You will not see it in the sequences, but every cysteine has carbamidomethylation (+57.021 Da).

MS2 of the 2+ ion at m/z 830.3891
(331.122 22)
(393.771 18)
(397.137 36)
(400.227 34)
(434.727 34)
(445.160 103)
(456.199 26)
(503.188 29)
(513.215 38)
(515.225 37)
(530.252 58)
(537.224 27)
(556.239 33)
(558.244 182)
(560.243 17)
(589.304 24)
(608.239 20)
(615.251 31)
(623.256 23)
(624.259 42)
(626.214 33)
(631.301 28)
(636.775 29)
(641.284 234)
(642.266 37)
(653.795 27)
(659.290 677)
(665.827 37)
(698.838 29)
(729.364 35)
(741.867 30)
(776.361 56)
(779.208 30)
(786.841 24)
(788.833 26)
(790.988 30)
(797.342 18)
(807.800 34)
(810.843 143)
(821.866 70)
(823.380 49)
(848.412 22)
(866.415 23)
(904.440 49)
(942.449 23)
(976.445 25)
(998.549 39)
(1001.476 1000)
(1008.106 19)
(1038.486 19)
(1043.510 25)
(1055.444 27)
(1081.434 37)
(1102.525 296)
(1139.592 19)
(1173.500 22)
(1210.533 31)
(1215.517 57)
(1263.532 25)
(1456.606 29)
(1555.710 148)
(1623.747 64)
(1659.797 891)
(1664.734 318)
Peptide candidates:
* DSQNLTPGAGMTSPQR - high
Modified residues: none | Molecular formula: C66H110N22O26S | Theoretical neutral mass: 1658.7682 Da | Error: -2.8 ppm | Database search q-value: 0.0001 | Taxon: Periconia digitata | Neutral mass: 1658.764 Da | Order not shown by the fragments: D1-S2, G8-A9, G10-T12, P14-R16
Fragment annotation:
331.122	b3
400.227	y3
445.160	b4
515.225	PGAGMT internal
530.252	a5
558.244	b5
631.301	a6
641.284	b6-H2O
642.266	b6-NH3
659.290	b6
729.364	y14²⁺
776.361	y7
821.866	precursor-NH3²⁺
866.415	b9-H2O
904.440	y9
1001.476	y10
1055.444	b11-NH3
1102.525	y11
1173.500	b12

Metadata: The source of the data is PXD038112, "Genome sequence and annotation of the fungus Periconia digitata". Species of origin: Periconia digitata. The sample: strain: Y3 (CNCM I-4278); material: mycelium. Digestion of the proteins employed trypsin. Spectra from timsTOF Pro.